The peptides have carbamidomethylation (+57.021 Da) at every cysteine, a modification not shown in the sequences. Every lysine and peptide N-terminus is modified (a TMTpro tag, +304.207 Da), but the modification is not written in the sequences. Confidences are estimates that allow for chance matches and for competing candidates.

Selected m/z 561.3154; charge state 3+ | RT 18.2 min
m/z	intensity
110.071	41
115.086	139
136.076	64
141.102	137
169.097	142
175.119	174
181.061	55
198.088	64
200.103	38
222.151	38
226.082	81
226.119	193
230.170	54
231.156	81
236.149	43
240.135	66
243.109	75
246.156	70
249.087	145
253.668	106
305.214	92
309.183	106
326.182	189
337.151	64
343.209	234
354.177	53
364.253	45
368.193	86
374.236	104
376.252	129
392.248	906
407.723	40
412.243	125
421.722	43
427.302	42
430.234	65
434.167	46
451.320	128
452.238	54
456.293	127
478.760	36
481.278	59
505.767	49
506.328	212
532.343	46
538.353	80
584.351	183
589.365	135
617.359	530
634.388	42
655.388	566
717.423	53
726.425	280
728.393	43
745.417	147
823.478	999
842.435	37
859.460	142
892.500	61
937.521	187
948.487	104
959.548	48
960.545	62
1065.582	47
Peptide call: SPQQNPAAQLPAR
Confidence: 99%
Calculated mass: 1680.9232 Da
Precursor error: +0.7 ppm
Peak annotations:
110.071	41	unknown
115.086	139	unknown
136.076	64	unknown
141.102	137	internal PA-CO
169.097	142	internal PA
175.119	174	y(1)
181.061	55	unknown
198.088	64	unknown
200.103	38	internal AQ
222.151	38	unknown
226.082	81	unknown
226.119	193	internal PQ
230.170	54	unknown
231.156	81	unknown
236.149	43	unknown
240.135	66	internal PAA
243.109	75	internal QN
246.156	70	y(2)
249.087	145	unknown
253.668	106	unknown
305.214	92	tag ion
309.183	106	unknown
326.182	189	y(3)-NH3
337.151	64	unknown
343.209	234	y(3)
354.177	53	internal PQQ
364.253	45	a(1)
368.193	86	internal PAAQ
374.236	104	unknown
376.252	129	unknown
392.248	906	b(1)
407.723	40	unknown
412.243	125	y(8)^2
421.722	43	unknown
427.302	42	unknown
430.234	65	unknown
434.167	46	unknown
451.320	128	unknown
452.238	54	unknown
456.293	127	y(4)
478.760	36	unknown
481.278	59	internal PAAQL
505.767	49	unknown
506.328	212	unknown
532.343	46	unknown
538.353	80	unknown
584.351	183	y(5)
589.365	135	a(3)
617.359	530	b(3)
634.388	42	unknown
655.388	566	y(6)
717.423	53	a(4)
726.425	280	y(7)
728.393	43	b(4)-NH3
745.417	147	b(4)
823.478	999	y(8)
842.435	37	b(5)-NH3
859.460	142	b(5)
892.500	61	unknown
937.521	187	y(9)
948.487	104	unknown
959.548	48	unknown
960.545	62	unknown
1065.582	47	y(10)

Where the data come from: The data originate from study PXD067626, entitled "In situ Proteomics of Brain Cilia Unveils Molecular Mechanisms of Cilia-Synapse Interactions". This one is from Mus musculus. Conditions of this sample: extract: streptavidin-enriched biotinylated proteins; fraction: fraction 6. Digestion protease: trypsin. Dissociation method: HCD.